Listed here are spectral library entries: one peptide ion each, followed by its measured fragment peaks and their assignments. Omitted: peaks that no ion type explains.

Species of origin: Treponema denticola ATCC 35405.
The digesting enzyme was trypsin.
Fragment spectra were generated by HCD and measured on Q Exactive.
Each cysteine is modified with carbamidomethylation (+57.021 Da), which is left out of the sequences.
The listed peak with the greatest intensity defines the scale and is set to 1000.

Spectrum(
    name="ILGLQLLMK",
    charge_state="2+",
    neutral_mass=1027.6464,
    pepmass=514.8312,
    peaks={129.102: (464, "y1-H2O"), 130.087: (212, "y1-NH3"), 147.113: (361, "y1"), 199.181: (1000, "a2"), 227.176: (321, "b2"), 278.153: (223, "y2"), 284.197: (155, "b3"), 299.172: (923, "internal GLQ"), 355.234: (159, "internal LQL"), 391.238: (215, "y3"), 412.256: (540, "internal LGLQ"), 504.322: (145, "y4"), 525.340: (198, "b5"), 802.486: (306, "y7")}
)
Conf.: 0.99

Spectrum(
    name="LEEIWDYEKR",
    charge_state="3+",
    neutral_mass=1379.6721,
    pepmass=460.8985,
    peaks={136.076: (457, "immonium Y"), 159.092: (778, "immonium W"), 175.119: (652, "y1"), 215.139: (1000, "a2"), 225.123: (143, "b2-H2O"), 231.098: (211, "internal EE-CO"), 241.081: (160, "internal EE-H2O"), 243.134: (324, "b2"), 259.092: (293, "internal EE"), 303.214: (463, "y2"), 432.252: (203, "y3"), 595.321: (565, "y4"), 710.347: (563, "y5"), 896.427: (605, "y6")}
)
Conf.: 0.99

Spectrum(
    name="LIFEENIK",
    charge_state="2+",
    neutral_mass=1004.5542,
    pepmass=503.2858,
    peaks={120.081: (628, "immonium F"), 129.102: (1000, "y1-H2O"), 130.086: (420, "y1-NH3"), 147.113: (999, "y1"), 199.181: (880, "a2"), 374.240: (115, "b3"), 632.328: (125, "b5"), 779.393: (281, "y6")}
)
Conf.: 0.99

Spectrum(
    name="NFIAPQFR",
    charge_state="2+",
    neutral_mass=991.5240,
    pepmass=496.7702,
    peaks={120.081: (892, "immonium F"), 158.093: (89, "y1-NH3"), 175.119: (312, "y1"), 226.119: (270, "internal PQ"), 234.124: (1000, "a2"), 262.119: (207, "b2"), 274.153: (87, "y4++"), 305.162: (74, "y2-NH3"), 322.188: (87, "y2"), 357.193: (35, "b3-H2O"), 373.189: (77, "internal PQF"), 375.202: (139, "b3"), 530.272: (170, "y4-NH3"), 547.300: (500, "y4"), 601.309: (66, "y5-NH3"), 618.336: (689, "y5"), 731.421: (603, "y6")}
)
Conf.: 0.99

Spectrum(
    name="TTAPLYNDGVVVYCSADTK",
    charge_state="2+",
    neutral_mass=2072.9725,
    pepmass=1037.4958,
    peaks={129.102: (141, "y1-H2O"), 130.086: (97, "y1-NH3"), 136.076: (287, "immonium Y"), 141.102: (95, "internal AP-CO"), 147.113: (132, "y1"), 169.097: (231, "internal AP"), 183.149: (1000, "internal PL-CO"), 185.092: (508, "b2-H2O"), 211.144: (944, "internal PL"), 248.161: (484, "y2"), 256.129: (282, "b3-H2O"), 282.181: (177, "internal APL"), 324.101: (122, "internal YC"), 353.183: (84, "b4-H2O"), 363.188: (196, "y3"), 371.193: (224, "b4"), 374.208: (310, "internal PLY"), 434.134: (192, "internal CSAD"), 434.225: (153, "y4"), 488.251: (193, "internal PLYN"), 521.257: (362, "y5"), 603.277: (208, "internal PLYND"), 681.288: (507, "y6"), 844.351: (842, "y7"), 943.421: (507, "y8"), 1042.488: (418, "y9"), 1141.559: (102, "y10"), 1198.578: (543, "y11"), 1313.606: (362, "y12"), 1427.648: (274, "y13"), 1590.710: (170, "y14")}
)
Conf.: 0.99

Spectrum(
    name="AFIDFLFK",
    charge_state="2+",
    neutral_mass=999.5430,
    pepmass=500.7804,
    peaks={120.081: (1000, "immonium F"), 129.102: (97, "y1-H2O"), 130.086: (50, "y1-NH3"), 147.113: (106, "y1"), 191.118: (421, "a2"), 201.124: (15, "internal ID-CO"), 219.113: (71, "b2"), 229.118: (93, "internal ID"), 233.165: (113, "internal FI-CO"), 235.108: (58, "internal DF-CO"), 261.160: (60, "internal FI"), 263.103: (119, "internal DF"), 276.171: (30, "y2-H2O"), 294.182: (218, "y2"), 376.187: (245, "internal FID"), 407.266: (57, "y3"), 489.275: (21, "internal IDFL"), 523.258: (18, "internal FIDF"), 554.333: (53, "y4"), 669.362: (70, "y5"), 782.448: (47, "y6")}
)
Conf.: 0.99